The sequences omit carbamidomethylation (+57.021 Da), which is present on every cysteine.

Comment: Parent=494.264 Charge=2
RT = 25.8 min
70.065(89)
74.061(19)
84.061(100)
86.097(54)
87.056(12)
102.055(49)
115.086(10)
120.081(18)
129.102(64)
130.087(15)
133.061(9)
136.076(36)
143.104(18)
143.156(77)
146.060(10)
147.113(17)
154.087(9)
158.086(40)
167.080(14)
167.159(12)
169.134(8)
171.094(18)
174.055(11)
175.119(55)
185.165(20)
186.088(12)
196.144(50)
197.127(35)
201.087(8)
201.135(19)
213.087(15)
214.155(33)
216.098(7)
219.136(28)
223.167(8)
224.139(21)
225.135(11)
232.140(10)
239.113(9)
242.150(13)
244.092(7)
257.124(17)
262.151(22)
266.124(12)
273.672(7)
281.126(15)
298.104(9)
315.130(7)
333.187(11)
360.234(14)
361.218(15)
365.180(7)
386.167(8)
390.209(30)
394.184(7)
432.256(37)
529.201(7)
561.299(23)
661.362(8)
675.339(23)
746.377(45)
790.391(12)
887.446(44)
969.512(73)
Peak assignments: y1 = 175.119, y2 = 262.151, y3 = 361.218, y4 = 432.256, y5 = 561.299, y6 = 675.339, y7 = 746.377, b2 = 242.150, y7-17^2 = 365.180, b2-18 = 224.139, a2 = 214.155, internal-ANE = 315.130, internal-ANEA = 386.167, immonium L/I = 86.097, immonium N = 87.056, immonium E = 102.055
Match: QLANEAVSR (99%)
Formula: C40H70N14O15
Intensity explained: 28%

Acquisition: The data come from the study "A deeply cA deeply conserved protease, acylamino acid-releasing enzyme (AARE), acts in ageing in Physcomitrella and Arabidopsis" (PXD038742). Protonema extracts; anti-GFP (GFP-Trap) immunoprecipitation of Citrine-tagged AARE; SDS-PAGE band excision or on-bead trypsin digestion, C18 StageTips; nanoLC-MS/MS on Orbitrap Q Exactive Plus; Mascot and MaxQuant label-free quantification. The sample: organism: Physcomitrella patens. Cleaved with trypsin.